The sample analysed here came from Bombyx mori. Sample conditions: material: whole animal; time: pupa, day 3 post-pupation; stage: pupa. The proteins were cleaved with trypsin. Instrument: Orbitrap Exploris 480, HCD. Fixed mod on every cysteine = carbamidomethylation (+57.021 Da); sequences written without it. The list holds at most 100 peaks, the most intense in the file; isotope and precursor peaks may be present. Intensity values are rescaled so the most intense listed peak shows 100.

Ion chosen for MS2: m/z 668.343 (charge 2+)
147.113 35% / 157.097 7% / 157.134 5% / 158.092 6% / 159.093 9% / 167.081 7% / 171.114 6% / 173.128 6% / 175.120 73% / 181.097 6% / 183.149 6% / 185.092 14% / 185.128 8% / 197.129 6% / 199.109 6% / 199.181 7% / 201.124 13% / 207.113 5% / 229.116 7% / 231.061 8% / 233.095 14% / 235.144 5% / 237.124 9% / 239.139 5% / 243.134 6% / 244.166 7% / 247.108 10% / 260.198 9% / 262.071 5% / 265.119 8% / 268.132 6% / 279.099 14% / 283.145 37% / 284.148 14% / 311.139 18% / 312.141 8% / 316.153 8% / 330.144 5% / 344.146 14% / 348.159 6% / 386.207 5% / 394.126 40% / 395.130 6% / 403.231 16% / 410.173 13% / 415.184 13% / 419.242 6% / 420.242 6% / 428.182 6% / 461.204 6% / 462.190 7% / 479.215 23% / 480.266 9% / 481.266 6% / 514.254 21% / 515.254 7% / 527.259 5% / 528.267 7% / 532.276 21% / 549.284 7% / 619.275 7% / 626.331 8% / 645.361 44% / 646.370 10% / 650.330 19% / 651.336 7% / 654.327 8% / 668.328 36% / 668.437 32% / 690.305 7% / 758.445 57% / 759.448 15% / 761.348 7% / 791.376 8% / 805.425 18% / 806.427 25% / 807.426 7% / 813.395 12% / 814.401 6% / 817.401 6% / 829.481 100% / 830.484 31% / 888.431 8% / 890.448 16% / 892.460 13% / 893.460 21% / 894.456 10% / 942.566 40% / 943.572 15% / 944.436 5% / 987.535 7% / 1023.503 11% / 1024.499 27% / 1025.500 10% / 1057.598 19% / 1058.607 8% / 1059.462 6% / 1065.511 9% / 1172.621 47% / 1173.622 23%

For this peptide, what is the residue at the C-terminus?
Residue: arginine (R).

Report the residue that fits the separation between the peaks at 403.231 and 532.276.
gap=129.045; residue=glutamate (E); residue mass=129.043

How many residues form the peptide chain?
11 residues in total.

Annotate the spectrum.
mz,ion
175.120,y(1) +R
403.231,y(3) +LD
532.276,y(4) +E
645.361,y(5) +L
758.445,y(6) +L
829.481,y(7) +A
942.566,y(8) +I
1057.598,y(9) +D
1172.621,y(10) +N[+0.9840]
279.099,b(2) +YN[+0.9840]
394.126,b(3) +D
158.092,y(1)-NH3
386.207,y(3)-NH3
262.071,b(2)-NH3
157.134,IA-CO internal
185.128,IA internal
231.061,N[+0.9840]D internal
243.134,LE internal
344.146,N[+0.9840]DI internal
415.184,N[+0.9840]DIA internal
395.130,b(3) iso1
646.370,y(5) iso1
759.448,y(6) iso1
830.484,y(7) iso1
943.572,y(8) iso1
1058.607,y(9) iso1
1173.622,y(10) iso1

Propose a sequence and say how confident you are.
YN[+0.9840]DIALLELDR - 99%

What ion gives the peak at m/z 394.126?
You are looking at b(3) at m/z 394.126, which corresponds to the first 3 residues (YND), charge 1+.

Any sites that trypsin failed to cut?
Count: 0.

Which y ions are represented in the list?
y1, y3, y4, y5, y6, y7, y8, y9 and y10.